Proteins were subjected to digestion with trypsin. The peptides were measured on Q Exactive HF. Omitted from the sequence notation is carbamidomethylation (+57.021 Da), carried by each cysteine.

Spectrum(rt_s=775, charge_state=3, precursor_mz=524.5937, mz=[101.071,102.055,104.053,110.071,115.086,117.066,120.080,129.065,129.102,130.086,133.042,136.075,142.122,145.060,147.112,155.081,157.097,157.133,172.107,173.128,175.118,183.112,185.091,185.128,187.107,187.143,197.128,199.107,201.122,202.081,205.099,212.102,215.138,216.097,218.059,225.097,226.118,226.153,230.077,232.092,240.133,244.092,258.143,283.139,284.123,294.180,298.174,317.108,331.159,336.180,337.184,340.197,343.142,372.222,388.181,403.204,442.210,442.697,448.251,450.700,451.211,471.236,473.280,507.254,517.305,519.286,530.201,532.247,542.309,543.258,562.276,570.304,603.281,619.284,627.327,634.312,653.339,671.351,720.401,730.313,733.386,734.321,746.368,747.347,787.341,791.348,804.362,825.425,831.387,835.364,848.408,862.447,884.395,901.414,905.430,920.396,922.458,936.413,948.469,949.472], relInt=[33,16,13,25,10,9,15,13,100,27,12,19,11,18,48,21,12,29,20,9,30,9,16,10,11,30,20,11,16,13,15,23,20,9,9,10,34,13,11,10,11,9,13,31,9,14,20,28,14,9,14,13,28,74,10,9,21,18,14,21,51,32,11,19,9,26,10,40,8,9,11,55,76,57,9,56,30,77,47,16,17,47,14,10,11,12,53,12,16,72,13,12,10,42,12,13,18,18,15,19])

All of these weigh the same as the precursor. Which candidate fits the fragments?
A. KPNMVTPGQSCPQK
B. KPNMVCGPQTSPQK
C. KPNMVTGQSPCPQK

KPNMVTPGQSCPQK, listed as A. Ion types: b and y; matched: 15 for A, 7 for B and 11 for C.

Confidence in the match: almost certain, 99%
Interpreted peaks: 147.112 is y_1; 372.222 is y_3; 532.247 is y_4; 619.284 is y_5; 747.347 is y_6; 804.362 is y_7; 901.414 is y_8; 451.211 is y_8(2+); 226.153 is b_2; 340.197 is b_3; 471.236 is b_4; 570.304 is b_5; 671.351 is b_6; 336.180 is b_6(2+); 825.425 is b_8; 129.102 is y_1-18; 130.086 is y_1-17; 258.143 is y_2-17; 730.313 is y_6-17; 787.341 is y_7-17; 884.395 is y_8-17; 442.210 is y_8-18(2+); 442.697 is y_8-17(2+); 653.339 is b_6-18; 542.309 is a_5; 283.139 is int. PGQ; 298.174 is int. VTP; 343.142 is int. PNM; 530.201 is int. PGQSC; 543.258 is int. PNMVT; 101.071 is imm. Q; 104.053 is imm. M; 133.042 is imm. C(cam)